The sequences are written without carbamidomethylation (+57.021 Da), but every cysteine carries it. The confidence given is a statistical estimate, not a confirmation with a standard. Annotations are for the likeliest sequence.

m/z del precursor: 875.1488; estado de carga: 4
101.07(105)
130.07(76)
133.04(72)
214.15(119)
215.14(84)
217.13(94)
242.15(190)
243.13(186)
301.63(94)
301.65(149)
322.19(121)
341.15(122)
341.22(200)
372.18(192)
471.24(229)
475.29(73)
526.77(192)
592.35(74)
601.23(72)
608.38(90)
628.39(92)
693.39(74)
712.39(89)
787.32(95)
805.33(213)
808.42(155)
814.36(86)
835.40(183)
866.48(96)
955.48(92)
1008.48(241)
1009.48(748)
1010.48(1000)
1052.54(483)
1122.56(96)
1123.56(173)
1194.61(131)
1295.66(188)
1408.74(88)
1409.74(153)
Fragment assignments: {"475.29": "y4", "693.39": "y6", "808.42": "y7", "955.48": "y8", "526.77": "y9(2+)", "243.13": "b2", "372.18": "b3", "471.24": "b4", "712.39": "b6", "215.14": "a2", "341.15": "internal-QPD", "341.22": "internal-VIQ", "601.23": "internal-PDQME", "101.07": "Q immonium", "133.04": "C(cam) immonium"}
Possible peptides:
#1 IEEVIQPDQMEESQDELCSGQPFDAFTNIK (strong, 90%)
Mods: only the fixed ones | Theoretical neutral mass: 3496.5650 Da | Precursor error: +0.3 ppm | Explained intensity: 28% | Backbone bonds with an ion: 9 of 29 | Taxon: Xenopus laevis | Precursor neutral mass: 3496.566 Da | Order taken from the database: I1-E2, I5-Q6, P7-Q21, A25-F26, T27-K30

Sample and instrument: Species of origin: Xenopus laevis. Experimental condition: material: calvaria bone (frontoparietal); time: stage NF60 (metamorphic tadpole). Proteolytic enzyme: trypsin. The measurements used Q Exactive HF-X as the mass spectrometer and HCD for fragmentation.